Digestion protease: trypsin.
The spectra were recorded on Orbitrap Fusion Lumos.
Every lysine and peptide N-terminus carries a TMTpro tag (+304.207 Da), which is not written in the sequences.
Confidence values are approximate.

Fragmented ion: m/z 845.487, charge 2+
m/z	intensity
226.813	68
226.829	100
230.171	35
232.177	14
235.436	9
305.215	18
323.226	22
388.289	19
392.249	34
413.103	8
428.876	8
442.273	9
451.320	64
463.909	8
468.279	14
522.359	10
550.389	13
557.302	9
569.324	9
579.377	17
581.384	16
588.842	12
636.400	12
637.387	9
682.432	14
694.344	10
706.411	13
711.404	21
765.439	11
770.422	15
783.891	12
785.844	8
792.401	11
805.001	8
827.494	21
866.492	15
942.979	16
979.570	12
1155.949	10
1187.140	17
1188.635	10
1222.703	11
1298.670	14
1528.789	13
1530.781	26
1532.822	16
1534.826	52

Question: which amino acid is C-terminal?
K, lysine.

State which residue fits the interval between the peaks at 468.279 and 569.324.
The spacing of 101.045 matches threonine (T), whose residue mass is 101.048.

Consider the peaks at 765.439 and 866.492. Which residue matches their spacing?
The gap comes to 101.053. The residue that fits is threonine (T), residue mass 101.048.

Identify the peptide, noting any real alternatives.
* YTAAITGAEGK (confidence 0.99)

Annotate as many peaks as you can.
305.215 (intact tag), 451.320 (y1), 468.279 (b1), 569.324 (b2), 637.387 (y3), 711.404 (b4), 765.439 (y5), 866.492 (y6), 979.570 (y7), 1222.703 (y10)

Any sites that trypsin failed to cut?
Zero.